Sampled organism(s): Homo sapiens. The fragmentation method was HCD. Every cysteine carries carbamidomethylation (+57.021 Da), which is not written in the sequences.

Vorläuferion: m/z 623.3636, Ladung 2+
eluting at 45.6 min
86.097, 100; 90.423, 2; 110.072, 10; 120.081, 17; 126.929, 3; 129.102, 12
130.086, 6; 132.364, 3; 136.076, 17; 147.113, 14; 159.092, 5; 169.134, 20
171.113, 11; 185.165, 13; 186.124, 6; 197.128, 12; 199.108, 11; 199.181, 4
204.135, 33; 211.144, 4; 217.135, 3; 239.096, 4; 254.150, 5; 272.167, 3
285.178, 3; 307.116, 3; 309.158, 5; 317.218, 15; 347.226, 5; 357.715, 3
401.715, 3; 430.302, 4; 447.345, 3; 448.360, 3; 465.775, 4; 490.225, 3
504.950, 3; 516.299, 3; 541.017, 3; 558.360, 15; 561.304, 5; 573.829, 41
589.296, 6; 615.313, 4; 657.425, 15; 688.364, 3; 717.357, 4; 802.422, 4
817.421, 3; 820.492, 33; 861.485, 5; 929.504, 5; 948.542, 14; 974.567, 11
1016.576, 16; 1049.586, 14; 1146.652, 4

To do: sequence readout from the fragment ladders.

Neutral precursor mass: 1244.713 Da, from m/z 623.3636 at charge 2+.

Here is the y series, read from the C-terminus and starting from water plus a proton (19.018):
y1 147.113: +128.095 = K
y2 204.135: +57.022 = G
y3 317.218: +113.083 = L/I
y4 430.302: +113.084 = L/I
y? 558.360: +128.058 = a gap consistent with Q, or A + G
y? 657.425: +99.065 = V
y? 820.492: +163.067 = Y
y? 948.542: +128.050 = Q
y? 1146.652: +198.110 = a gap consistent with P + T
MH+ - last y ion: 99.07 = V

b series, N-terminal end first, starting from the mass of a proton (1.007):
b2 197.128: +196.121 = a gap consistent with P + V
b? 589.296: +392.168 = residues left unassigned
b? 688.364: +99.068 = V
b? 929.504: +241.140 = a gap consistent with L/I + Q
From the final b ion to the full peptide (MH+, water subtracted): 298.21 = residues left unassigned

The complement of y 1146.652 lies 97.05 from b 197.128: P
The complement of y 948.542 lies 101.06 from b 197.128: T

What the steps support is VPTQYV(128.058 Da)LLGK; they leave the rest open. Mass does not tell L from I, so L stands for either.

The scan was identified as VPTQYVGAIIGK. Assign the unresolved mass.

128.058 Da is GA, whose residues add up to 128.059.
The whole peptide comes to 1244.713 Da, against 1244.713 measured.

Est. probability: 0.99
Fragment annotation: 86.097: L/I immonium; 129.102: y(1)-18; 130.086: y(1)-17; 136.076: Y immonium; 147.113: y(1); 169.134: a(2); 171.113: internal IG; 186.124: y(2)-18; 197.128: b(2); 199.108: internal PT; 204.135: y(2); 317.218: y(3); 430.302: y(4); 490.225: internal PTQY; 516.299: y(10)-18^2; 558.360: y(6); 561.304: a(5); 573.829: y(11)^2; 589.296: b(5); 657.425: y(7); 688.364: b(6); 820.492: y(8); 929.504: b(9); 948.542: y(9); 1146.652: y(11)